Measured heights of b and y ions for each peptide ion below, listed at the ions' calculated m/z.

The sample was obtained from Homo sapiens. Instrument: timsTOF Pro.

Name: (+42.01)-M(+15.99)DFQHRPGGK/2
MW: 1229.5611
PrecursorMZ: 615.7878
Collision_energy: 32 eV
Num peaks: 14
261.1557 32 y3
305.0802 9 b2
358.2085 76 y4
452.1486 45 b3
514.3096 56 y5
580.2072 19 b4
651.3685 100 y6
717.2661 16 b5
779.4271 58 y7
873.3672 62 b6
926.4955 40 y8
970.4200 10 b7
1027.4414 4 b8
1041.5225 24 y9

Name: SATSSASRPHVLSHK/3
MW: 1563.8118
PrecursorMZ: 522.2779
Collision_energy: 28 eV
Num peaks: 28
260.1241 8 b3
284.1717 20 y2
347.1561 6 b4
371.2037 17 y3
409.2376 6 y7^2+
434.1881 3 b5
484.2878 23 y4
491.7387 8 b10^2+
530.8041 8 y9^2+
566.3227 13 y10^2+
583.3562 25 y5
592.2573 6 b7
597.8149 6 b12^2+
609.8387 75 y11^2+
641.3309 5 b13^2+
653.3547 100 y12^2+
703.8786 99 y13^2+
709.8604 3 b14^2+
720.4152 2 y6
739.3972 16 y14^2+
748.3584 6 b8
817.4679 22 y7
845.4112 3 b9
973.5690 5 y8
982.4701 3 b10
1081.5385 4 b11
1131.6382 3 y10
1194.6226 3 b12

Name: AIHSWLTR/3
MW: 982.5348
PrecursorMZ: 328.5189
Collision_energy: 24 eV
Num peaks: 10
276.1666 67 y2
322.1874 59 b3
389.2507 30 y3
400.2141 26 y6^2+
409.2194 22 b4
456.7561 34 y7^2+
575.3300 22 y4
595.2987 23 b5
662.3621 100 y5
799.4210 6 y6

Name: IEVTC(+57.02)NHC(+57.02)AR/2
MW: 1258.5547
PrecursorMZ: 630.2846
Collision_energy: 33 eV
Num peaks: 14
243.1339 100 b2
246.1561 46 y2
342.2024 28 b3
406.1867 46 y3
443.2500 66 b4
543.2456 44 y4
603.2807 43 b5
657.2886 78 y5
817.3192 66 y6
918.3669 57 y7
1014.4131 12 b8
1017.4353 99 y8
1085.4503 57 b9
1146.4779 47 y9

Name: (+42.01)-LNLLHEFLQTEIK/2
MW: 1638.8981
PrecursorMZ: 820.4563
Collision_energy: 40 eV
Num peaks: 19
260.1969 74 y2
270.1448 74 b2
383.2289 100 b3
389.2395 67 y3
490.2871 83 y4
496.3130 74 b4
618.3457 21 y5
633.3719 64 b5
731.4298 35 y6
762.4145 52 b6
878.4982 54 y7
909.4828 54 b7
1007.5408 43 y8
1022.5670 19 b8
1144.5997 56 y9
1150.6255 60 b9
1251.6732 18 b10
1257.6837 8 y10
1380.7158 19 b11

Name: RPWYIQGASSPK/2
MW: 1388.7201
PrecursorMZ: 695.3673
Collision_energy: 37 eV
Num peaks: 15
244.1656 56 y2
331.1976 52 y3
418.2296 42 y4
440.2405 22 b3
489.2667 22 y5
603.3038 45 b4
674.3468 100 y7
716.3879 18 b5
787.4308 25 y8
844.4464 57 b6
901.4679 10 b7
972.5050 9 b8
1059.5370 18 b9
1146.5691 72 b10
1233.6262 28 y11